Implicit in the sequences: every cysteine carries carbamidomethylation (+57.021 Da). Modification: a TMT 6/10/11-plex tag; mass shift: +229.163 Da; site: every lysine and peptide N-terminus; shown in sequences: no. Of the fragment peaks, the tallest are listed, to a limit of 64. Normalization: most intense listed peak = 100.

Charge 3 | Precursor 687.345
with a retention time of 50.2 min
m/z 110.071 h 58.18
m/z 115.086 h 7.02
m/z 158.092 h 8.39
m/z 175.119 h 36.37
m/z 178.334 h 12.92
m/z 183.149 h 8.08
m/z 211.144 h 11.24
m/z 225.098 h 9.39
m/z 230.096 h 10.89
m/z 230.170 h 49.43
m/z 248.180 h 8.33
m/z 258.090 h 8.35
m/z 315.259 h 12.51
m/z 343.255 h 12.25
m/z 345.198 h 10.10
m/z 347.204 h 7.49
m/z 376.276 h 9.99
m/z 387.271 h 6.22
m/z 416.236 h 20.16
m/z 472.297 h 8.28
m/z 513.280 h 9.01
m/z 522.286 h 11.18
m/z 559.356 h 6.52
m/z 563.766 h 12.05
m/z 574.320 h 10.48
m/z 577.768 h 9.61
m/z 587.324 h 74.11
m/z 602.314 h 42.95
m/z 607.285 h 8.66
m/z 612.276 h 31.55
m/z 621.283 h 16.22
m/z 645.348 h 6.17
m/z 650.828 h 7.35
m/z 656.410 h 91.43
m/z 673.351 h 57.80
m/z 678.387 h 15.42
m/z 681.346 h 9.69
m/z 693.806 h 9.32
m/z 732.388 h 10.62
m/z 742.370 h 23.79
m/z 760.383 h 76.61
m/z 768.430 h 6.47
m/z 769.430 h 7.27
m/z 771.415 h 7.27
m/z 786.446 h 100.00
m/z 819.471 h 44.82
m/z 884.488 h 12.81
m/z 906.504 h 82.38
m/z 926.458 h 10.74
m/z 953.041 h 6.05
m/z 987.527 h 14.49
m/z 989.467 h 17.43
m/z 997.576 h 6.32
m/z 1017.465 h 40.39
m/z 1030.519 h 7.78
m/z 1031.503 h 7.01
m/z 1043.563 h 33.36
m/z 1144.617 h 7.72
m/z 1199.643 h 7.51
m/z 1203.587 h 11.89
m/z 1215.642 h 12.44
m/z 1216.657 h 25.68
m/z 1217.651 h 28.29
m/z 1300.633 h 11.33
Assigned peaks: 175.119 -> y1; 347.204 -> y3; 559.356 -> y5; 656.410 -> y6; 819.471 -> y7; 906.504 -> y8; 1043.563 -> y9; 522.286 -> y9^2+; 1203.587 -> y10; 650.828 -> y11^2+; 345.198 -> b1; 416.236 -> b2; 602.314 -> b3; 673.351 -> b4; 760.383 -> b5; 1017.465 -> b7; 577.768 -> b8^2+; 621.283 -> b9^2+; 158.092 -> y1-NH3; 513.280 -> y9-H2O^2+; 742.370 -> b5-H2O; 612.276 -> b9-H2O^2+; 693.806 -> b10-H2O^2+; 574.320 -> a3; 732.388 -> a5; 989.467 -> a7; 681.346 -> prec-H2O^3+; 1030.519 -> prec^2+; 183.149 -> internal-PL-CO; 211.144 -> internal-PL; 225.098 -> internal-HS; 230.096 -> internal-PC-CO; 258.090 -> internal-PC; 110.071 -> H immonium; 230.170 -> cleaved tag
Shortlist:
* DAWASPCHSYPLVATR, 99%
Theoretical neutral mass: 2059.0148 Da
Matched intensity: 66%
Bonds covered: 13 of 15
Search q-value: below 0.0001
From protein: Beta-2-syntrophin (SNTB2, Q13425)
Observed mass: 2059.013 Da
Residues whose order the peaks leave open: L12-V13, A14-T15

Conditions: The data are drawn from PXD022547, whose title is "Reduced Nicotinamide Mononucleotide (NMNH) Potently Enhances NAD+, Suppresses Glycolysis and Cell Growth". Sample: Homo sapiens. Conditions of this sample: material: cultured cells. The protease used was trypsin. Acquisition: HCD on Orbitrap Fusion Lumos.